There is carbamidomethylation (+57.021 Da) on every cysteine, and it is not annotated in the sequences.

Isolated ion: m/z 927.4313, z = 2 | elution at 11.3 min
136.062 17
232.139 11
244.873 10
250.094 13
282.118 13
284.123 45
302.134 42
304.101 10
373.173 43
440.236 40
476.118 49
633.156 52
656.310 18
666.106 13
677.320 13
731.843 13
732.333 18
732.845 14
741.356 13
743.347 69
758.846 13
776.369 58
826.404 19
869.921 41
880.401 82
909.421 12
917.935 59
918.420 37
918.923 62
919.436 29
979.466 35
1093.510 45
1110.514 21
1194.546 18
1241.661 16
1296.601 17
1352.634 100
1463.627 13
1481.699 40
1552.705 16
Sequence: DSVAQGTTNVHSSEHAGR via the M+1 peak (0.90)
PTMs: none
Monoisotopic mass: 1851.8460 Da
Share of listed intensity explained: 65%
Protein match: Proliferation marker protein Ki-67 (MKI67, P46013)
Protein positions: 173-190
Observed mass: 1852.848 Da (M+1 peak)
Fragment ions: 232.14 [y2], 284.12 [b3-H2O], 302.13 [b3], 373.17 [b4], 440.24 [y4], 656.31 [y6], 731.84 [y14-H2O(2+)], 732.33 [y14-NH3(2+)], 743.35 [y7], 776.37 [y15(2+)], 880.40 [y8], 917.94 [precursor-H2O(2+)], 918.42 [precursor-NH3(2+)], 918.92 [precursor-NH3(2+) iso1], 979.47 [y9], 1093.51 [y10], 1110.51 [b11], 1194.55 [y11], 1352.63 [y13]

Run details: Species: Homo sapiens. Cells lysed in 8 M urea, 50 mM NH4HCO3 and 5 mM IAA; sequential Lys-C/trypsin in-solution digestion; C18 Sep-Pak cleanup; 24 fractions; LC-MS/MS on Q Exactive; Mascot search against Swiss-Prot. Sample details: run type: fraction series; strain: Hep3B; material: cells; health: hepatocellular carcinoma; method: Q Exactive, data-dependent LC-MS/MS; fraction: fraction 17. Precursors were fragmented using HCD.